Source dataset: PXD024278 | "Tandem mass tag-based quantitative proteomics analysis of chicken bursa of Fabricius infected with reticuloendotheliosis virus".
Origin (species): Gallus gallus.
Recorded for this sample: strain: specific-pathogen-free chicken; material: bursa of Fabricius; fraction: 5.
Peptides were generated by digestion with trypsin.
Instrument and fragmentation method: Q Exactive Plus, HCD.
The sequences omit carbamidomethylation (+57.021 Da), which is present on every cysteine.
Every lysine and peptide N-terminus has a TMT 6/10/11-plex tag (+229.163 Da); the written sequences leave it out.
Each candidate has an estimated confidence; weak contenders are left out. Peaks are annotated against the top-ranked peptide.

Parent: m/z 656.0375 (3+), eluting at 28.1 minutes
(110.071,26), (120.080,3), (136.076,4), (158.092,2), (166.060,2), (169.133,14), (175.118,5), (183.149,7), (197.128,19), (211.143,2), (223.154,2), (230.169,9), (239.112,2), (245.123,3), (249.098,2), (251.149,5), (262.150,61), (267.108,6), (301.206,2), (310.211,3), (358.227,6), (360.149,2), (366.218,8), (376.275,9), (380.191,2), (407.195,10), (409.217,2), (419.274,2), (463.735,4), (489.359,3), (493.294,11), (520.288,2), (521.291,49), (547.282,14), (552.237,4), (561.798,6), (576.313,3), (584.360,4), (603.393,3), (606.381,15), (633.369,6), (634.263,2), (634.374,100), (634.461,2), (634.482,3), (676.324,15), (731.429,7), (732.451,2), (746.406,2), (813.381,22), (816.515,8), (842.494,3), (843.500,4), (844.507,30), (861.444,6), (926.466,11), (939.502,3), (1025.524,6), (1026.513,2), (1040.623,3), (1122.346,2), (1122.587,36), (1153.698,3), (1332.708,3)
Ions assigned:
- 175.118: y1
- 262.150: y2
- 547.282: y5
- 676.324: y6
- 813.381: y7
- 407.195: y7++
- 926.466: y8
- 463.735: y8++
- 1025.524: y9
- 1122.587: y10
- 561.798: y10++
- 1332.708: y12
- 301.206: b1
- 358.227: b2
- 521.291: b3
- 634.374: b4
- 731.429: b5
- 844.507: b6
- 1040.623: b8
- 158.092: y1-NH3
- 245.123: y2-NH3
- 360.149: y3-NH3
- 493.294: a3
- 606.381: a4
- 816.515: a6
- 169.133: PV-CO internal
- 183.149: IP-CO internal
- 197.128: PV internal
- 211.143: IP internal
- 223.154: IH-CO internal
- 239.112: HE-CO internal
- 249.098: HE-H2O internal
- 251.149: IH internal
- 267.108: HE internal
- 310.211: IPV internal
- 380.191: IHE internal
- 576.313: PVIHE internal
- 110.071: immonium H
- 136.076: immonium Y
- 230.169: cleaved tag
Matches:
- AGYIPIPVIHEGIDSR - 99%
Formula: C87[13C]4H145N22[15N]O25; Theoretical neutral mass: 1965.0887 Da; Matched intensity: 87%; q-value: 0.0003; Order not fixed by the main ion series: G12-D14